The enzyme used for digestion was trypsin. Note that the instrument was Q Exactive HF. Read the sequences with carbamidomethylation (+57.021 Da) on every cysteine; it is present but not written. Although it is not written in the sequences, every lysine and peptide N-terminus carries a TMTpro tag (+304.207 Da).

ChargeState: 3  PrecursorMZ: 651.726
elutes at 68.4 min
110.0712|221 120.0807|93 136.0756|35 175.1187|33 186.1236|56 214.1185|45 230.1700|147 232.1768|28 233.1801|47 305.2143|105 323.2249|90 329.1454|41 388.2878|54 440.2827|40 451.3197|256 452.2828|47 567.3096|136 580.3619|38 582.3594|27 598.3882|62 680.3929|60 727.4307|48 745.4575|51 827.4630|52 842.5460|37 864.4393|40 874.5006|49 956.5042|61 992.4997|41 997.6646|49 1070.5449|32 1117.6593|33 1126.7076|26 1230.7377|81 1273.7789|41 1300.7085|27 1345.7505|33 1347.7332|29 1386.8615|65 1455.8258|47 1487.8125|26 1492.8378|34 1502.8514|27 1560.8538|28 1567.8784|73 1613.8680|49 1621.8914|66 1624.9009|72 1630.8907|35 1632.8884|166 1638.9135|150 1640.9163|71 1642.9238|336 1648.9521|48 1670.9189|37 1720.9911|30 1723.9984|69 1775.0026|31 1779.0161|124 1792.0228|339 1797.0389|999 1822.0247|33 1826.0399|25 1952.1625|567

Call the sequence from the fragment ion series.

Precursor neutral mass is 1952.156 Da (m/z 651.726, charge state 3+).

y-ion ladder, read starting at the C-terminus, from H2O plus a proton (19.018):
y1 451.3197: +432.3019 = K(+304.21)
y3 997.6646: +546.3449 = a mass that would fit K(+304.21) + N
y4 1126.7076: +129.0430 = E
y5 1273.7789: +147.0713 = F
y6 1386.8615: +113.0826 = L/I
Spacing between the final y ion and MH+: 566.30 = a mass that would fit D + F, or M + M, after taking off the terminal +304.21

We read the b series from the N-terminus, starting from a proton (1.007):
b1 452.2828: +451.2755 = F with the terminal +304.21
b2 567.3096: +115.0268 = D
b3 680.3929: +113.0833 = L/I
b4 827.4630: +147.0701 = F
b5 956.5042: +129.0412 = E
b6 1070.5449: +114.0407 = N
b7 1502.8514: +432.3065 = K(+304.21)
Last b -> MH+ - H2O (whole peptide): 432.30 = K(+304.21)

Result: FDLFENKK, 1952.155 Da (calculated). Caveat: nothing in these steps tells L from I.

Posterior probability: 0.99
Fragment ions:
120.0807: immonium F
305.2143: cleaved tag
451.3197: y1
452.2828: b1
567.3096: b2
680.3929: b3
827.4630: b4
956.5042: b5
997.6646: y3
1070.5449: b6
1126.7076: y4
1273.7789: y5
1386.8615: y6
1502.8514: b7